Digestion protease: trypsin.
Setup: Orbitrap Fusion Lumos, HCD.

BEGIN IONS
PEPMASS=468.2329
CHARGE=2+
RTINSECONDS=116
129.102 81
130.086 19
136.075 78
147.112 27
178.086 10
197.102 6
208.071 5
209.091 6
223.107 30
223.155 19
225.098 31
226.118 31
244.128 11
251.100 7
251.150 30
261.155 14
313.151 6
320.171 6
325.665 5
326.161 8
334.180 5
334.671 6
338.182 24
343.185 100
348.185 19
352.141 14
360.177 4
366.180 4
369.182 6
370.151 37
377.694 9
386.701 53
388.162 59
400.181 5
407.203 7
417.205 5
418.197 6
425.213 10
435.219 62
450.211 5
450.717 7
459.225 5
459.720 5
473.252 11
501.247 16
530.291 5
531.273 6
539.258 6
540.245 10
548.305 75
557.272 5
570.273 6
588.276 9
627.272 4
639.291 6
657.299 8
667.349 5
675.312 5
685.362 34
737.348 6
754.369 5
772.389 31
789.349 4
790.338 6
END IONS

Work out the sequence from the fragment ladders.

The uncharged mass of the precursor at m/z 468.2329 (2+) is 934.451 Da.

The y series goes from the C-terminus, and its starting value is water plus a proton (19.018):
y1 147.112: +128.094 = K
y2 261.155: +114.043 = N
y3 348.185: +87.030 = S
y4 435.219: +87.034 = S
y5 548.305: +113.086 = L/I
y6 685.362: +137.057 = H
y7 772.389: +87.027 = S
Gap from the last y ion to MH+: 163.07 = Y

The b ions, taken from the N-terminus, build up from a proton (1.007):
b2 251.100: +250.093 = tentatively S + Y, order unknown
b3 388.162: +137.062 = H
b4 501.247: +113.085 = L/I
b5 588.276: +87.029 = S
b6 675.312: +87.036 = S
b7 789.349: +114.037 = N
Between the last b ion and the whole peptide (MH+ - H2O): 128.10 = K

The assignment is YSHLSSNK, and calculation gives its mass as 934.451 Da. Note that the steps do not separate L from I.

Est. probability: 99%
Ions assigned: 343.19 is y6²⁺; 129.10 is y1-H2O; 136.08 is Imm-Y; 548.31 is y5; 435.22 is y4; 388.16 is b3; 386.70 is y7²⁺; 370.15 is b3-H2O; 685.36 is y6; 225.10 is int(SH); 772.39 is y7; 251.15 is int(HL); 223.11 is a2; 147.11 is y1; 338.18 is int(SHL); 130.09 is y1-NH3; 223.16 is int(HL-CO); 348.19 is y3; 501.25 is b4; 261.16 is y2; 244.13 is y2-NH3; 473.25 is a4; 425.21 is int(SHLS); 377.69 is y7-H2O²⁺; 588.28 is b5; 657.30 is b6-H2O; 251.10 is b2; 320.17 is int(SHL-H2O); 418.20 is y4-NH3; 570.27 is b5-H2O; 531.27 is y5-NH3; 334.67 is y6-NH3²⁺; 197.10 is int(SH-CO); 675.31 is b6; 530.29 is y5-H2O; 459.23 is prec-H2O²⁺; 754.37 is y7-H2O; 667.35 is y6-H2O; 417.21 is y4-H2O; 334.18 is y6-H2O²⁺; 459.72 is prec-NH3²⁺; 789.35 is b7